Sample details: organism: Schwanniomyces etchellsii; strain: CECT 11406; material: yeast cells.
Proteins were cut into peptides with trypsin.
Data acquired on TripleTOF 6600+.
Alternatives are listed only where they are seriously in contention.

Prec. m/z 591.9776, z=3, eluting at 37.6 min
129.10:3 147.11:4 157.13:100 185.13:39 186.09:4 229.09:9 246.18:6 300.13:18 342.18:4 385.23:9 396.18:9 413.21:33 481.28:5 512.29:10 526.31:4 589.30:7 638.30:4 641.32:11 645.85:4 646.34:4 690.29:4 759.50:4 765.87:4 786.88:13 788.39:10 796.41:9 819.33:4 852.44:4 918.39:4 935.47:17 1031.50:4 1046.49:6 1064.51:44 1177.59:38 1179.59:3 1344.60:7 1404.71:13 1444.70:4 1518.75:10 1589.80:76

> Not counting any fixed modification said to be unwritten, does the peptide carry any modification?
No reportable modification.

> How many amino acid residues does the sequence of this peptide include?
Length: 15 residues.

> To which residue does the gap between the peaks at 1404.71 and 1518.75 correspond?
The interval measures 114.04 and matches asparagine (N), residue mass 114.04.

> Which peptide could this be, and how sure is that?
- AIANNLIEFFEHEVK [0.99]

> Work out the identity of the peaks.
y1-H2O 129.10, a2 157.13, b2 185.13, int AN 186.09, y2 246.18, int ANN 300.13, int IANN 413.21, y4 512.29, y9(2+) 589.30, y5 641.32, y10(2+) 645.85, y13-NH3(2+) 786.88, y6 788.39, y7 935.47, y8-H2O 1046.49, y8 1064.51, y9 1177.59, y11 1404.71, y12 1518.75, y13 1589.80

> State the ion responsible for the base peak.
The ion a2 accounts for m/z 157.13: the first 2 residues (AI), charge 1+, minus CO.

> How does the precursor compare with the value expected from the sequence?
The expected m/z is 591.9772, making the error +0.7 ppm.

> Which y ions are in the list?
y2, y4, y5, y6, y7, y8, y9, y10, y11, y12 and y13.